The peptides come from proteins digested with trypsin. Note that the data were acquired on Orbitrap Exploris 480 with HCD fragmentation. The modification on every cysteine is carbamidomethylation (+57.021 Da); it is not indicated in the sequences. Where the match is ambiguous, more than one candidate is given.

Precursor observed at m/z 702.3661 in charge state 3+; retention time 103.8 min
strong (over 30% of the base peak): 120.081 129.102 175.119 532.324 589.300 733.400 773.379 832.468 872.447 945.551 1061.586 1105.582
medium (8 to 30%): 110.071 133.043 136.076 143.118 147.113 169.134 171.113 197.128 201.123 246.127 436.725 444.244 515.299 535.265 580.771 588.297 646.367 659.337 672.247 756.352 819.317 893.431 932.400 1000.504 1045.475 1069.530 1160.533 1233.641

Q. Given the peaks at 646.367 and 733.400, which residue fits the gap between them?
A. The spacing of 87.033 matches serine (S), whose residue mass is 87.032.

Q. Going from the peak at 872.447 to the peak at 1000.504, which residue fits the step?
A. The distance between the peaks is 128.057, which fits the residue mass of glutamine (Q), 128.059.

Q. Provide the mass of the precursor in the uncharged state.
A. Evaluating 3 × (m/z − 1.00728) gives 2104.076 Da.

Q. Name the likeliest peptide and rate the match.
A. {"KSDLSQNVQCIVSNPLFR": "secure"}

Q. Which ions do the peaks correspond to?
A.
- y1 +R, 175.119
- y4 +PLF, 532.324
- y5 +N, 646.367
- y6 +S, 733.400
- y7 +V, 832.468
- y8 +I, 945.551
- y9 +C, 1105.582
- y10 +Q, 1233.641
- b4, 444.244
- b6 +SQ, 659.337
- b7 +N, 773.379
- b8 +V, 872.447
- b8++, 436.725
- b9 +Q, 1000.504
- b10 +C, 1160.533
- b10++, 580.771
- y4-NH3, 515.299
- b7-NH3, 756.352
- int(LS), 201.123
- imm F, 120.081
- imm C(cam), 133.043

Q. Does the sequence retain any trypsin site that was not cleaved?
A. No cut occurred after K1, so the count is 1.

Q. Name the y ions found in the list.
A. y1, y4, y5, y6, y7, y8, y9 and y10.

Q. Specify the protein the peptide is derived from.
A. CD58 molecule (CD58, A0AAA9S547), residues 261 to 278.

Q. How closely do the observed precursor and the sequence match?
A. Calc. m/z 702.3651, error +1.4 ppm.